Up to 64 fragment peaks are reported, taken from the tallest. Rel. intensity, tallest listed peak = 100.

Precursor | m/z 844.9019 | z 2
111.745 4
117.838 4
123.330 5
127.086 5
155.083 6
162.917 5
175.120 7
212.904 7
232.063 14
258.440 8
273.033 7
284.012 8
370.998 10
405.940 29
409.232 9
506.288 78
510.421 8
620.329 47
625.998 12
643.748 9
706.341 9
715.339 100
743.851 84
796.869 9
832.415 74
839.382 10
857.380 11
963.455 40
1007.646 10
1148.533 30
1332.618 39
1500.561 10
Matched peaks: 175.120 is y1, 409.232 is y3, 506.288 is y4, 620.329 is y5, 832.415 is y7, 963.455 is y8, 1148.533 is y10, 1332.618 is y12, 715.339 is y13^2, 743.851 is y14^2, 857.380 is b9, 706.341 is y13-H2O^2, 839.382 is b9-H2O, 127.086 is int. GP-CO, 155.083 is int. GP
Assignment: TTGPPSGQMPDNPPHR (prob. 99%)
Error: +9.2 ppm
Matched intensity: 77%
Protein: Neuferricin (CYB5D2, Q8WUJ1)
Observed mass: 1687.789 Da

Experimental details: organism=Homo sapiens. Protease: trypsin. Fragmented using HCD.